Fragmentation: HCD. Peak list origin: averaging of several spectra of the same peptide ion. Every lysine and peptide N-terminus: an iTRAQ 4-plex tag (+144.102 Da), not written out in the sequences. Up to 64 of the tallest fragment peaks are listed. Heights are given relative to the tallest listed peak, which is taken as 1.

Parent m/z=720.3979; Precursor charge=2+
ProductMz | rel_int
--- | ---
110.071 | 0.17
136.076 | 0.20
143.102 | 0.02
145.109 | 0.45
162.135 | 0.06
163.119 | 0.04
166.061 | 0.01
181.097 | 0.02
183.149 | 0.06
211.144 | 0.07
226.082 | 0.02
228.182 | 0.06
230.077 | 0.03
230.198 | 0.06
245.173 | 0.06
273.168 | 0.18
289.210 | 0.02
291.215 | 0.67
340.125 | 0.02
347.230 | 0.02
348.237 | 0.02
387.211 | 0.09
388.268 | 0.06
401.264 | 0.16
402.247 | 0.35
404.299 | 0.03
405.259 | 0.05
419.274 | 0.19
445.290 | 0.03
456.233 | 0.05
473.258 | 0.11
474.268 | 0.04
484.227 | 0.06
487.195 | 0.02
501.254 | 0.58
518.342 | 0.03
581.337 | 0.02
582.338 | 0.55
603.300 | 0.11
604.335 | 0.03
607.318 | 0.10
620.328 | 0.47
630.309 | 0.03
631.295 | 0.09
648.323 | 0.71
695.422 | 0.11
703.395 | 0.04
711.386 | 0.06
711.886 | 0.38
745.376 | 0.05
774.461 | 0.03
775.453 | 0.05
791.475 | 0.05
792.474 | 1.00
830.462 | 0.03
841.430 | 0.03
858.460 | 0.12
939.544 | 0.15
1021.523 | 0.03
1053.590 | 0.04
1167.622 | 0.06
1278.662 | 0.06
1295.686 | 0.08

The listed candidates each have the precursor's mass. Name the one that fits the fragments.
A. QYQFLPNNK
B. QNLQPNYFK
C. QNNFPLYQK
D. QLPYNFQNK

C

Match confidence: confident, 99%
Identified fragments: {"y1": 291.215, "y2": 419.274, "y3": 582.338, "y4": 695.422, "y5": 792.474, "y6": 939.544, "y7": 1053.590, "y8": 1167.622, "b1": 273.168, "b2": 387.211, "b3": 501.254, "b4": 648.323, "b5": 745.376, "b6": 858.460, "b7": 1021.523, "y2-H2O": 401.264, "y2-NH3": 402.247, "y5-NH3": 775.453, "b3-NH3": 484.227, "b4-H2O": 630.309, "b4-NH3": 631.295, "b6-NH3": 841.430, "a1": 245.173, "a3": 473.258, "a4": 620.328, "a6": 830.462, "parent-H2O^2+": 711.386, "parent-NH3^2+": 711.886, "int PL-CO": 183.149, "int PL": 211.144, "Y immonium": 136.076, "cleaved tag": 145.109, "a3 iso1": 474.268}